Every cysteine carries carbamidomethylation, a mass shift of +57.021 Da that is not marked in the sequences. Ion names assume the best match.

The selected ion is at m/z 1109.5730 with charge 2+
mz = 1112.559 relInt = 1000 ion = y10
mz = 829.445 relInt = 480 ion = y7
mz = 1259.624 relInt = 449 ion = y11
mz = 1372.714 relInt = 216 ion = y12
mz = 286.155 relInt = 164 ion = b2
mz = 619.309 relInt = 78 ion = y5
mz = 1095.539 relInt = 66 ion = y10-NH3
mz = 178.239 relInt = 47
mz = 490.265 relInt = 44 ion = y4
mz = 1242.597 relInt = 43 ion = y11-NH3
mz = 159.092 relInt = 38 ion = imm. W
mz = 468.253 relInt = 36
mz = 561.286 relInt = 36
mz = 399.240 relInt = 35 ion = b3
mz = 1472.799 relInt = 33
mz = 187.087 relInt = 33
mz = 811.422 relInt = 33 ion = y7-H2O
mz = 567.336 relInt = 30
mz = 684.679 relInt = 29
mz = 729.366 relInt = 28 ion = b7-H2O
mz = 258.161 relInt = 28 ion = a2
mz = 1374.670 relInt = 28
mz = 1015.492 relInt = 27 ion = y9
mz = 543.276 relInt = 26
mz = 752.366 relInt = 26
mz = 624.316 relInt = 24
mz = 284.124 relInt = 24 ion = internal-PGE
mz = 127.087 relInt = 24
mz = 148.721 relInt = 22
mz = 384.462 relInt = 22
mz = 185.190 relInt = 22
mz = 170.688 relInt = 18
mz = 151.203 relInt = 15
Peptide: VWLSSSSVIFPGEPLEQSQK
Assignment confidence: 90%
Mods: none
Formula: C101H156N24O32
Monoisotopic mass: 2217.1317 Da
Precursor mass error: -0.1 ppm
Matched intensity: 85%
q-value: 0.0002
Protein's organism: Trichoplusia ni
Residues the ladder does not order: V1-W2, S4-V8, G12-E13, P14-L15, Q17-K20

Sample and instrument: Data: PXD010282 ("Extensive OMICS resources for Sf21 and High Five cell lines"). The study covers Spodoptera frugiperda and Trichoplusia ni. Sample details: strain: High Five; material: cells; extract: tryptic peptides, high pH reversed-phase prefractionated; method: MaxQuant Andromeda peak list, HCD FTMS. The digesting enzyme was trypsin. Peaks come from MaxQuant's processed lists, in which most multiply charged fragments are given as 1+.